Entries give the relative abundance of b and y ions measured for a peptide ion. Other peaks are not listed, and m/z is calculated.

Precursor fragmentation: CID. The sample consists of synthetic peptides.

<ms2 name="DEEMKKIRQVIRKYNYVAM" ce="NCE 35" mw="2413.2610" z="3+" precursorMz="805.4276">
<masses>245.08 317.13 320.16 374.12 381.18 483.23 505.16 515.77 522.77 579.31 579.80 597.27 629.33 633.25 685.88 692.87 760.33 761.35 763.93 770.92 827.47 827.97 874.43 888.43 891.51 909.51 955.56 966.53 1021.08 1030.54 1044.53 1048.06 1085.60 1097.59 1133.11 1157.61 1158.59 1256.68 1257.66 1370.75 1384.74</masses>
<heights>5 1 1 11 1 2 6 6 1 2 2 1 11 2 8 2 2 30 9 9 12 12 3 2 20 6 15 17 17 4 3 31 13 100 35 2 2 1 1 1 1</heights>
<annotation>"b2" "b5++" "y3" "b3" "b6++" "y4" "b4" "b8++" "y8++" "y9++" "b9++" "y5" "b10++" "b5" "b11++" "y11++" "y6" "b6" "b12++" "y12++" "y13++" "b13++" "b7" "y7" "y14++" "b14++" "y15++" "b15++" "y16++" "b8" "y8" "b16++" "y17++" "b17++" "b18++" "y9" "b9" "y10" "b10" "b11" "y11"</annotation>
</ms2>

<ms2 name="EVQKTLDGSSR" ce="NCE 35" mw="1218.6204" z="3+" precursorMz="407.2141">
<masses>131.58 175.10 175.12 203.61 229.12 243.14 261.12 262.15 293.66 317.66 349.18 350.21 357.18 368.19 406.20 432.23 436.23 479.75 485.27 496.26 521.23 523.26 545.80 586.32 634.32 699.40 735.36 814.43</masses>
<heights>1 4 4 4 5 4 31 9 2 6 7 3 2 8 1 65 1 1 1 23 100 3 4 1 1 1 1 1</heights>
<annotation>"y2++" "y3++" "y1" "y4++" "b2" "b4++" "y5++" "y2" "b5++" "y6++" "y3" "b6++" "b3" "y7++" "y4" "y8++" "b8++" "b9++" "b4" "y9++" "y5" "b10++" "y10++" "b5" "y6" "b6" "y7" "b7"</annotation>
</ms2>

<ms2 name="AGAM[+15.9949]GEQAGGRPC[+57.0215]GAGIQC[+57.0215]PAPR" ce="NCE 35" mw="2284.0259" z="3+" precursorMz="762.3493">
<masses>272.17 343.21 347.14 364.68 404.16 440.26 501.72 533.20 550.25 600.29 630.27 642.30 658.78 661.26 694.30 720.35 722.81 728.35 732.30 748.86 777.37 779.35 789.32 812.89 841.43 843.38 846.34 876.92 898.46 923.39 941.44 969.95 971.92 1002.44 1007.44 1026.51 1043.47 1078.99 1107.50 1186.55 1259.53 1283.60 1316.55 1387.58</masses>
<heights>6 2 5 2 4 7 5 9 3 10 16 49 1 7 4 27 10 15 31 12 100 12 4 59 4 8 5 52 15 4 19 87 9 14 10 4 5 3 1 1 1 8 1 1</heights>
<annotation>"y2" "y3" "b4" "y6++" "b5" "y4" "b11++" "b6" "b12++" "y5" "b13++" "y12++" "b14++" "b7" "b15++" "y13++" "b16++" "y6" "b8" "y14++" "y15++" "b17++" "b9" "y16++" "y7" "b18++" "b10" "y17++" "y8" "b19++" "y18++" "y19++" "b20++" "b11" "b21++" "y10" "y20++" "y21++" "y22++" "y11" "b13" "y12" "b14" "b15"</annotation>
</ms2>

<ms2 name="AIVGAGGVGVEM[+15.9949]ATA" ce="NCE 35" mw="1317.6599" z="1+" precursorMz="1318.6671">
<masses>412.26 526.30 538.22 625.37 637.29 682.39 694.31 781.46 793.38 850.40 907.42 910.50 978.46 1035.48 1057.53 1128.57 1134.55 1229.62 1247.63</masses>
<heights>1 8 3 11 2 8 20 34 9 22 52 43 18 92 38 78 60 100 7</heights>
<annotation>"b5" "b7" "y5" "b8" "y6" "b9" "y7" "b10" "y8" "y9" "y10" "b11" "y11" "y12" "b12" "b13" "y13" "b14" "y14"</annotation>
</ms2>

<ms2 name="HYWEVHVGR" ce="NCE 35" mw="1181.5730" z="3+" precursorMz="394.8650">
<masses>116.57 166.11 175.12 232.14 234.64 244.11 284.17 301.13 308.63 331.21 348.69 358.16 426.69 441.73 468.27 476.23 487.21 504.74 523.26 567.34 616.25 696.38 715.32 852.38 882.46</masses>
<heights>1 3 6 25 67 1 100 30 1 89 2 1 31 32 44 6 5 1 41 14 54 14 26 1 1</heights>
<annotation>"y2++" "y3++" "y1" "y2" "y4++" "b3++" "y5++" "b2" "b4++" "y3" "y6++" "b5++" "b6++" "y7++" "y4" "b7++" "b3" "b8++" "y8++" "y5" "b4" "y6" "b5" "b6" "y7"</annotation>
</ms2>